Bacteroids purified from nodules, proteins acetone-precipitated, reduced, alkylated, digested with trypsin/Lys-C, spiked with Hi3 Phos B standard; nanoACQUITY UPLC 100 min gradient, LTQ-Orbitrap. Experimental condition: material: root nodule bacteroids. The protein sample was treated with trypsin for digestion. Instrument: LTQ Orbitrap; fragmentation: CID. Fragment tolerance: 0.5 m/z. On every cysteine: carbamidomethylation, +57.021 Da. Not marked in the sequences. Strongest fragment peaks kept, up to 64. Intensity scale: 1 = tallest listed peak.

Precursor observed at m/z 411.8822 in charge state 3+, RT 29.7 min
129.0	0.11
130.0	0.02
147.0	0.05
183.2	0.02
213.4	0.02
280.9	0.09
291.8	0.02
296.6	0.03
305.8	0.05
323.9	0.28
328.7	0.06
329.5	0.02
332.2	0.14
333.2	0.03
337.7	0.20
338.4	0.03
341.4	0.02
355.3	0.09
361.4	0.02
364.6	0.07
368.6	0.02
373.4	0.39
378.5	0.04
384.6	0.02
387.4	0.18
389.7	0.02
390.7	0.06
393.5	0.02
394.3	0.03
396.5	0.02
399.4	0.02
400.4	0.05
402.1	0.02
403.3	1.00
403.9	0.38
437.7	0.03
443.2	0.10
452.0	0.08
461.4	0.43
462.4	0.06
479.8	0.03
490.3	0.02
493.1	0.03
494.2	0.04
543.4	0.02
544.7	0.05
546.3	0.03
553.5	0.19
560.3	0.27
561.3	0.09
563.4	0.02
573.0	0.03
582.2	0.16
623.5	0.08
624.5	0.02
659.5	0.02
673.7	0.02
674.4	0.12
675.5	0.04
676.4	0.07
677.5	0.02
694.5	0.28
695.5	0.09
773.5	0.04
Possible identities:
#1 AGM[+15.9949]RELVEGQK (0.99)
Molecular formula: C50H88N16O18S
Matched intensity: 36%
Precursor neutral mass: 1232.625 Da
Residues the ladder does not order: R4-L6, G9-Q10
Fragment ions: b2 129.0, y1 147.0, y5 2+ 280.9, y3 332.2, b6 2+ or y6 2+ 337.7, b7 2+ 387.4, b8 2+ 452.0, y4 461.4, y4 isotope 462.4, y8 2+ 479.8, y9 2+ 553.5, y5 560.3, y10 2+ 582.2, b6 674.4, b6 isotope 675.5, b7 773.5